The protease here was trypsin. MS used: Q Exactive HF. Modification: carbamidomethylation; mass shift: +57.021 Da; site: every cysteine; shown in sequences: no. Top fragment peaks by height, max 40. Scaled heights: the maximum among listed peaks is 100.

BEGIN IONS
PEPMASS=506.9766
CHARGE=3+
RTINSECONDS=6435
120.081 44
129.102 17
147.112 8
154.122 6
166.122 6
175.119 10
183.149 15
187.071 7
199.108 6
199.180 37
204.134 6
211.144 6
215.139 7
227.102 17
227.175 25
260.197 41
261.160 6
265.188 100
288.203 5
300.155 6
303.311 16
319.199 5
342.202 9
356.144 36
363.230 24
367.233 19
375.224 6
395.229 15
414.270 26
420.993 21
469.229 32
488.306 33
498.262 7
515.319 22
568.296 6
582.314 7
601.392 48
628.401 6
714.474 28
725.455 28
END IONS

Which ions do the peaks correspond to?
y1-H2O 129.102
y1 147.112
a2 199.180
y2 204.134
b2 227.175
internal ELV 342.202
internal PEE 356.144
y7(2+) 363.230
y4 414.270
internal IPEE 469.229
y5 515.319
internal PEELV 568.296
b5 582.314
y6 628.401
y7 725.455

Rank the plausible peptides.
{"LIPEELVPITPLGK": "high"}